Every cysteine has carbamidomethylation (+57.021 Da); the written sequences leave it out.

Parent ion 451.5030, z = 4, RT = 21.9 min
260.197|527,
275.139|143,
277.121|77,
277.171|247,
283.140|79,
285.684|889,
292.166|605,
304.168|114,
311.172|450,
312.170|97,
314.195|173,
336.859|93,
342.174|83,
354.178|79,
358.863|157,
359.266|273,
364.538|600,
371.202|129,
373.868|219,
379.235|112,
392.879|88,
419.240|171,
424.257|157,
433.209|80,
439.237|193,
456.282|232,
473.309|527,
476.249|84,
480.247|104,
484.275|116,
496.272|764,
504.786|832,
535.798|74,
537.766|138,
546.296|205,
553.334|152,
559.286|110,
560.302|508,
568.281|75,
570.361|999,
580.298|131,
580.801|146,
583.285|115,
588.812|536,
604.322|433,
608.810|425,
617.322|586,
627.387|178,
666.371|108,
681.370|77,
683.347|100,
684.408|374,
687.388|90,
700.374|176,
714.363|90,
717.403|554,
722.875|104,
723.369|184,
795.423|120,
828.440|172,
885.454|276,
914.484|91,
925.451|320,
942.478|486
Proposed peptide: YKFEIRPGQGGPNVLK
Estimated probability: 99%
Not ruled out: -
Precursor error: -0.6 ppm
Bond coverage: 12 of 15
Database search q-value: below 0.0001
Organism: Myxococcus xanthus
Peak annotations: 260.197 is y2, 275.139 is b2-NH3, 277.121 is int FE, 277.171 is y5-NH3++, 283.140 is int PGQ, 285.684 is y5++, 292.166 is b2, 311.172 is int PNV, 314.195 is y6++, 359.266 is y3, 373.868 is b9+++, 392.879 is b10+++, 419.240 is b6++, 424.257 is int PNVL, 439.237 is b3, 456.282 is y4-NH3, 473.309 is y4, 496.272 is b8++, 553.334 is y5-NH3, 560.302 is b9++, 568.281 is b4, 570.361 is y5, 580.298 is b10-NH3++, 580.801 is b10-NH3++ 13C, 588.812 is b10++, 608.810 is b11-NH3++, 617.322 is b11++, 627.387 is y6, 681.370 is b5, 684.408 is y7, 714.363 is b13-NH3++, 722.875 is b13++

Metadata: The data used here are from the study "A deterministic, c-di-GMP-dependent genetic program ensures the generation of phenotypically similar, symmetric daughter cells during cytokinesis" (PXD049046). The sample was obtained from Myxococcus xanthus. Conditions of this sample: material: cells; treatment: biotin 100 µM and cephalexin 35 µg/ml; time: 4 h; medium: 1% CTT liquid medium; extract: streptavidin enrichment of biotinylated proteins, on-bead tryptic digest. The digesting enzyme was trypsin. The instrument in this experiment was Orbitrap Exploris 480; ions were fragmented by HCD.